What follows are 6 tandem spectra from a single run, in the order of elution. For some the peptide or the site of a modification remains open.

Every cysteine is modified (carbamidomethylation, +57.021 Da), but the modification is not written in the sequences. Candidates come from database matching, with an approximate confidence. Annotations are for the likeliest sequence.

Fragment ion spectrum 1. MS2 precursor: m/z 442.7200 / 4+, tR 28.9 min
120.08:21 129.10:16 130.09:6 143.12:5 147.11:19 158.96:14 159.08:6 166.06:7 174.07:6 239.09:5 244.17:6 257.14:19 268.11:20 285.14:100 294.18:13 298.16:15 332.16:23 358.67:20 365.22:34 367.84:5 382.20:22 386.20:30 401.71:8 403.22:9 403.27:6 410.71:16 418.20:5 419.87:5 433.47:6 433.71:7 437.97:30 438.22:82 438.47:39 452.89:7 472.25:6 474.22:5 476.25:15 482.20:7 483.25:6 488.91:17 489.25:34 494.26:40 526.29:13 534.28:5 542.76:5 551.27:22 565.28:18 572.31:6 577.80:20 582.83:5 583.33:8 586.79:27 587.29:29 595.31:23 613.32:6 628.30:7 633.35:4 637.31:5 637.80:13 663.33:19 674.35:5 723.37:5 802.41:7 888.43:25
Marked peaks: {"120.08": "Imm-F", "129.10": "y1-H2O", "130.09": "y1-NH3", "147.11": "y1", "257.14": "a2", "285.14": "b2", "294.18": "y2", "298.16": "y5++", "365.22": "y3", "367.84": "b10+++", "401.71": "y8-H2O++", "410.71": "y8++", "437.97": "p-H2O++++", "438.22": "p-NH3++++", "438.47": "p-NH3++++ M+1", "474.22": "b8++", "476.25": "y4-H2O", "494.26": "y4", "551.27": "b10++", "586.79": "b11++", "587.29": "b11++ M+1", "595.31": "y5", "628.30": "b12-H2O++", "637.31": "b12++", "663.33": "internal-PDKNHA", "723.37": "y7", "802.41": "y8-H2O"}
Potential peptides:
#1 FHPDKNHAPGATEAFK isolated at M+1 (90%)
From protein: DnaJ homolog subfamily B member 12 (DNAJB12, Q9NXW2) | Precursor neutral mass: 1766.851 Da (M+1 peak)

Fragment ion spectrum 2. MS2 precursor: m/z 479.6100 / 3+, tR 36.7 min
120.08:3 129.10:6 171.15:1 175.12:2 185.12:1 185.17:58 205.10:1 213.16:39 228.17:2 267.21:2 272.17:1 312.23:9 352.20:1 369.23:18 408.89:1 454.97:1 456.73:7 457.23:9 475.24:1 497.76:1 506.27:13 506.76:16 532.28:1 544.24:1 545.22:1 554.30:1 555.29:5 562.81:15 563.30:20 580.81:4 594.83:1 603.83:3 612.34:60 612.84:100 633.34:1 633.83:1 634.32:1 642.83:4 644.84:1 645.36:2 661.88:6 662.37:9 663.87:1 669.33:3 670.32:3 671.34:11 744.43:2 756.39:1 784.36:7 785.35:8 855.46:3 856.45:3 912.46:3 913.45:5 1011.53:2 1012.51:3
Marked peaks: {"175.12": "y1", "185.12": "y3++", "185.17": "a2", "213.16": "b2", "228.17": "internal-VK", "272.17": "y2", "312.23": "b3", "352.20": "y3-NH3", "369.23": "y3", "408.89": "y11+++", "457.23": "y8++", "497.76": "y9-H2O++", "506.76": "y9++", "554.30": "y10-H2O++", "555.29": "y5", "563.30": "y10++", "603.83": "y11-H2O++", "612.84": "y11++", "662.37": "y12++", "670.32": "y6", "785.35": "y7", "913.45": "y8", "1012.51": "y9"}
Potential peptides:
#1 LVVLVKDN[Deamidated]GEPPR (99%)
Precursor neutral mass: 1435.808 Da

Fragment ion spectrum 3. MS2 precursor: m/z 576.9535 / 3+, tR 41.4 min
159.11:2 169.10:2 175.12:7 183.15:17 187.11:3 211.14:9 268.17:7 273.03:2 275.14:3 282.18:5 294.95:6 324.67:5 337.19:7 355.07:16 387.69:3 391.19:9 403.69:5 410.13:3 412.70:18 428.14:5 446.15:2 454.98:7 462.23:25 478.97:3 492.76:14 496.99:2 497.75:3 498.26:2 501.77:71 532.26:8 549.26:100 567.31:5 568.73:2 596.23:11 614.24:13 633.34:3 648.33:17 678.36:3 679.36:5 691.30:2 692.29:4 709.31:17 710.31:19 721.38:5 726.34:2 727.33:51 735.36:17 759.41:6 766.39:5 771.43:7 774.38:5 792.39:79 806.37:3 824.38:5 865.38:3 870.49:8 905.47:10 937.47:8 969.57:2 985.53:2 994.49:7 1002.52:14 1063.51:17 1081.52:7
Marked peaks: {"159.11": "internal-SV-CO", "169.10": "internal-PA", "175.12": "y1", "183.15": "internal-LP-CO", "187.11": "internal-SV", "211.14": "internal-LP", "268.17": "internal-PIG", "275.14": "y5++", "282.18": "internal-PAL", "324.67": "y6++", "387.69": "y8-H2O++", "391.19": "y3", "428.14": "b4-H2O", "446.15": "b4", "462.23": "y4", "492.76": "y10-H2O++", "501.77": "y10++", "549.26": "y5", "596.23": "b6-H2O", "614.24": "b6", "633.34": "y13-H2O++", "648.33": "y6", "709.31": "b7-H2O", "710.31": "b7-NH3", "727.33": "b7", "735.36": "y7", "774.38": "y8-H2O", "792.39": "y8", "806.37": "b8-H2O", "824.38": "b8", "905.47": "y9", "937.47": "b9", "994.49": "b10", "1002.52": "y10", "1063.51": "b11-H2O", "1081.52": "b11"}
Potential peptides:
#1 ENN[Deamidated]SPALPIGSVSATDR (50%)
#2 EN[Deamidated]NSPALPIGSVSATDR (45%)
From protein: Protocadherin beta-7 (PCDHB7, Q9Y5E2) | Precursor neutral mass: 1727.839 Da

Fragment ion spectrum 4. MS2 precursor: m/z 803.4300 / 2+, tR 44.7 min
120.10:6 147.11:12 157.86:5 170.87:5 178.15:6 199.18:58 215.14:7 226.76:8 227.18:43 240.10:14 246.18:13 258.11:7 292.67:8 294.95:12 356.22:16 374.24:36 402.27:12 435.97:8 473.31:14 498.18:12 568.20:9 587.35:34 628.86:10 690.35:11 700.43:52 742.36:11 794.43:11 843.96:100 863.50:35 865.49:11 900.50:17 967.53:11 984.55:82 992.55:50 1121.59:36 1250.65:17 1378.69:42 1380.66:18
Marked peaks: {"147.11": "y1", "199.18": "a2", "227.18": "b2", "240.10": "internal-EQ-H2O", "246.18": "y2", "258.11": "internal-EQ", "356.22": "b3", "374.24": "y3", "473.31": "y4", "587.35": "y5", "700.43": "y6", "742.36": "b6", "794.43": "p-NH3++", "863.50": "y7", "992.55": "y8", "1121.59": "y9", "1378.69": "y11"}
Potential peptides:
#1 LIEQEEYLNVQVK isolated at M+1 (90%)
From protein: Structural maintenance of chromosomes protein 4 (SMC4, Q9NTJ3) | Precursor neutral mass: 1604.845 Da (M+1 peak)

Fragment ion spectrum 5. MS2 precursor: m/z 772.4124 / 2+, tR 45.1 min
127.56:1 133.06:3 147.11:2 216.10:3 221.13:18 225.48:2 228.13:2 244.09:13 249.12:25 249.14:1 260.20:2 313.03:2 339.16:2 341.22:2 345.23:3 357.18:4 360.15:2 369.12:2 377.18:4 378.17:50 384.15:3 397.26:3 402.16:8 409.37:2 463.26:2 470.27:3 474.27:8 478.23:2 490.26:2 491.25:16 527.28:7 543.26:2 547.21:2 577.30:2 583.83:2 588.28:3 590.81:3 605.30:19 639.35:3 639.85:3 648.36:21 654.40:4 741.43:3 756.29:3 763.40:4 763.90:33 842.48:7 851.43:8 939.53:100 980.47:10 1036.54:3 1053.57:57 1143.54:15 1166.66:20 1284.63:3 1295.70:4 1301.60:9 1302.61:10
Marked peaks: {"147.11": "y1", "221.13": "a2", "228.13": "internal-IN", "249.12": "b2", "260.20": "y2", "357.18": "internal-Q[Deamidated]IN", "360.15": "b3-H2O", "378.17": "b3", "397.26": "y3", "463.26": "a4", "470.27": "y9++", "491.25": "b4", "527.28": "y10++", "577.30": "a5", "583.83": "y11++", "605.30": "b5", "639.35": "y12-H2O++", "639.85": "y12-NH3++", "648.36": "y12++", "654.40": "y6", "741.43": "y7", "763.40": "p-H2O++", "763.90": "p-NH3++", "842.48": "y8", "939.53": "y9", "1036.54": "y10-NH3", "1053.57": "y10", "1166.66": "y11", "1284.63": "b12", "1295.70": "y12"}
Potential peptides:
#1 TFQ[Deamidated]INPTSGSLHLK (99%)
From protein: Protocadherin beta-7 (PCDHB7, Q9Y5E2) | Precursor neutral mass: 1542.810 Da

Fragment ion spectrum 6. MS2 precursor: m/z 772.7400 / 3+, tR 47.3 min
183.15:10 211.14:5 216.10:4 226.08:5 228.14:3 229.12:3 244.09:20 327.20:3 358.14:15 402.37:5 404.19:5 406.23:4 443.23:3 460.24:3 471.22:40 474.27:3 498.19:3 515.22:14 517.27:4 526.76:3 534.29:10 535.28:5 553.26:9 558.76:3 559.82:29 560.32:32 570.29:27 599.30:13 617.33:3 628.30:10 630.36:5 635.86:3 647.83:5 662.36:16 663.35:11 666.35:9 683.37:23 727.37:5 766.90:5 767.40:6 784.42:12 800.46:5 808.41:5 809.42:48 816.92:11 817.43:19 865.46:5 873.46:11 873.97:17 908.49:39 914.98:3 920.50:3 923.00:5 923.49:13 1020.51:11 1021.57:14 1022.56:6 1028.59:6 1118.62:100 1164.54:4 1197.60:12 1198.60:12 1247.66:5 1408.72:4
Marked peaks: {"183.15": "internal-PI-CO", "211.14": "internal-PI", "216.10": "a2", "226.08": "b2-H2O", "228.14": "internal-NL", "244.09": "b2", "327.20": "internal-NLV", "358.14": "b3", "404.19": "internal-FQQ", "406.23": "y4", "443.23": "a4", "471.22": "b4", "534.29": "y5", "553.26": "b5-NH3", "559.82": "y10++", "560.32": "y10++ M+1", "570.29": "b5", "662.36": "y6", "666.35": "b6-NH3", "683.37": "b6", "767.40": "b7-NH3", "784.42": "b7", "808.41": "y15-NH3++", "809.42": "y7", "816.92": "y15++", "817.43": "y15++ M+1", "873.46": "y16++", "873.97": "y16++ M+1", "908.49": "y8", "923.00": "y17++", "923.49": "y17++ M+1", "1021.57": "y9", "1118.62": "y10", "1197.60": "b11", "1198.60": "b11 M+1"}
Potential peptides:
#1 NENLVITGNNQPIVFQQGTTK isolated at M+1 (90%)
From protein: Beta-sarcoglycan (SGCB, Q16585) | Precursor neutral mass: 2315.198 Da (M+1 peak)

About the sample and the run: Sample species: Homo sapiens. Cleavage enzyme: trypsin. Acquired with HCD fragmentation.